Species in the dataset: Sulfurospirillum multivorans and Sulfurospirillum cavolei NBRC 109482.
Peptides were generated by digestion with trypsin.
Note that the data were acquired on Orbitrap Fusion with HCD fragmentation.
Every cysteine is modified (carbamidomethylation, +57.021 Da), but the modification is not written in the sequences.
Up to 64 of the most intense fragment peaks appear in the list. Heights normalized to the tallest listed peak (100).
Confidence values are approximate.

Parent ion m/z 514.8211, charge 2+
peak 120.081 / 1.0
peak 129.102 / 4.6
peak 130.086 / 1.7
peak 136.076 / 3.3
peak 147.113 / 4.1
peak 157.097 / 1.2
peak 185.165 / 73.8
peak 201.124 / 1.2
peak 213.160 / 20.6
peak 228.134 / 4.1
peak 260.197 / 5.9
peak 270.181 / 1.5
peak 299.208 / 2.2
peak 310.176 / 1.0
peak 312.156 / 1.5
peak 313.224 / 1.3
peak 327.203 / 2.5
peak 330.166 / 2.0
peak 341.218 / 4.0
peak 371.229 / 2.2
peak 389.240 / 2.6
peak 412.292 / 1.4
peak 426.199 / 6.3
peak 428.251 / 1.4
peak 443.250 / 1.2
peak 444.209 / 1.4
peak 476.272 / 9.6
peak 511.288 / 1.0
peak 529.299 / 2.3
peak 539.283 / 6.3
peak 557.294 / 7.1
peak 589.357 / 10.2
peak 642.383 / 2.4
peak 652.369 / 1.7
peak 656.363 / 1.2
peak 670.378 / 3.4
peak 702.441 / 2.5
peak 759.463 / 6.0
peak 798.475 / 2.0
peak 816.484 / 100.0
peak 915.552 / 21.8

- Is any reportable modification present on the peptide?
  Negative.

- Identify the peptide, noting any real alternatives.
  IVGGILSEIK, confident, 99%

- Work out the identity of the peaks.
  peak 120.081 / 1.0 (none)
peak 129.102 / 4.6 (y1-18)
peak 130.086 / 1.7 (y1-17)
peak 136.076 / 3.3 (none)
peak 147.113 / 4.1 (y1)
peak 157.097 / 1.2 (int. VG)
peak 185.165 / 73.8 (a2)
peak 201.124 / 1.2 (int. LS)
peak 213.160 / 20.6 (b2)
peak 228.134 / 4.1 (int. GGI)
peak 260.197 / 5.9 (y2)
peak 270.181 / 1.5 (b3)
peak 299.208 / 2.2 (a4)
peak 310.176 / 1.0 (none)
peak 312.156 / 1.5 (int. LSE-18)
peak 313.224 / 1.3 (none)
peak 327.203 / 2.5 (b4)
peak 330.166 / 2.0 (int. LSE)
peak 341.218 / 4.0 (int. GGIL)
peak 371.229 / 2.2 (y3-18)
peak 389.240 / 2.6 (y3)
peak 412.292 / 1.4 (none)
peak 426.199 / 6.3 (none)
peak 428.251 / 1.4 (none)
peak 443.250 / 1.2 (int. ILSE)
peak 444.209 / 1.4 (none)
peak 476.272 / 9.6 (y4)
peak 511.288 / 1.0 (none)
peak 529.299 / 2.3 (none)
peak 539.283 / 6.3 (none)
peak 557.294 / 7.1 (none)
peak 589.357 / 10.2 (y5)
peak 642.383 / 2.4 (none)
peak 652.369 / 1.7 (none)
peak 656.363 / 1.2 (none)
peak 670.378 / 3.4 (none)
peak 702.441 / 2.5 (y6)
peak 759.463 / 6.0 (y7)
peak 798.475 / 2.0 (y8-18)
peak 816.484 / 100.0 (y8)
peak 915.552 / 21.8 (y9)

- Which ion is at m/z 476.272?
  The peak at m/z 476.272 belongs to y4, i.e. the last 4 residues (SEIK), charge 1+.

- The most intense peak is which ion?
  mz=816.484; ion=y8; description=the last 8 residues (GGILSEIK), charge 1+